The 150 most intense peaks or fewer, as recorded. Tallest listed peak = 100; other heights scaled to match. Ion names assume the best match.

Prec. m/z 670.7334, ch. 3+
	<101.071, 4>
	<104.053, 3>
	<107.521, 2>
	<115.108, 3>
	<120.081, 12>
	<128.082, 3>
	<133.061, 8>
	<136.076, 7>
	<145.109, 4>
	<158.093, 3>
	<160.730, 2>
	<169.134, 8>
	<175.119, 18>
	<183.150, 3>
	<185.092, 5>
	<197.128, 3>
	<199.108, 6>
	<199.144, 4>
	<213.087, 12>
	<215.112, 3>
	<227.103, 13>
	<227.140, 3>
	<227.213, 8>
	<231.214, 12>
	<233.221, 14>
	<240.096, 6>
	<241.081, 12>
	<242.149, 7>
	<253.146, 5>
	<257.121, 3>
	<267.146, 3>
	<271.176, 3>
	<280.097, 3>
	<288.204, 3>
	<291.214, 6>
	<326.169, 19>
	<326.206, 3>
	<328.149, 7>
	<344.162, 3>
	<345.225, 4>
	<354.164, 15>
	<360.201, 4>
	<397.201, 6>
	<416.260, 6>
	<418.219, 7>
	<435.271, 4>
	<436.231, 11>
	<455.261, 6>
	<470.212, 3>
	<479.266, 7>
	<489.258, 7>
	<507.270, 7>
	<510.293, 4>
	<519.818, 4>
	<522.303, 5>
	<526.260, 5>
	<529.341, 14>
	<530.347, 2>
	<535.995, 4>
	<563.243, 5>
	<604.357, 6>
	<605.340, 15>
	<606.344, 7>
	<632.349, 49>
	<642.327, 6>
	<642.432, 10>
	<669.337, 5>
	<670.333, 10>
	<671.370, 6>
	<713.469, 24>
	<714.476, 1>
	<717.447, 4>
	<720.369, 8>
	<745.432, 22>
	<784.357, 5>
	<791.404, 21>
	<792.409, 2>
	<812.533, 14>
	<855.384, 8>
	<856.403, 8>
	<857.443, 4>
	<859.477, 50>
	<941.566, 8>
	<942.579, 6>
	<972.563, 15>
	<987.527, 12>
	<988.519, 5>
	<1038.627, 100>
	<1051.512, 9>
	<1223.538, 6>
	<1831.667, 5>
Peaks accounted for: 175.119 = y1, 345.225 = y3, 416.260 = y4, 529.341 = y5, 642.432 = y6, 713.469 = y7, 812.533 = y8, 941.566 = y9, 1038.627 = y10, 519.818 = y10(2+), 436.231 = b3, 632.349 = b5, 745.432 = b6, 859.477 = b7, 972.563 = b8, 158.093 = y1-NH3, 215.112 = y2-NH3, 418.219 = b3-H2O, 604.357 = a5, 169.134 = int(PV-CO), 185.092 = int(SP), 197.128 = int(PV), 199.108 = int(PE-CO), 227.103 = int(PE), 242.149 = int(ALG), 326.169 = int(PEV), 510.293 = int(PEVAI), 120.081 = immonium F, 145.109 = tag ion, 115.108 = tag reporter, 530.347 = y5 iso1, 714.476 = y7 iso1
ID: (itraq4)-FGSPVLNLPEVAIIALGR
Match confidence: 99%
Next best: -
Modified residues: an iTRAQ 4-plex tag on the N-terminus
Theoretical neutral mass: 2009.1795 Da
Explained intensity: 55%
Precursor neutral mass: 2009.178 Da
Residues whose order the peaks leave open: F1-S3, P4-V5, L16-G17

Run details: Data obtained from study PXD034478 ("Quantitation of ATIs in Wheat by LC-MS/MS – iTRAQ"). Species listed for the study: Triticum aestivum and Triticum turgidum subsp. durum. Sample conditions: material: wholemeal flour (grain); extract: total extractable protein (50% 1-propanol, Tris-HCl, DTT), tryptic peptides; itraq mix: control cultivar (114, 116) and ATI-silenced line (115, 117). The protein sample was treated with trypsin for digestion. The instrument was Q Exactive HF.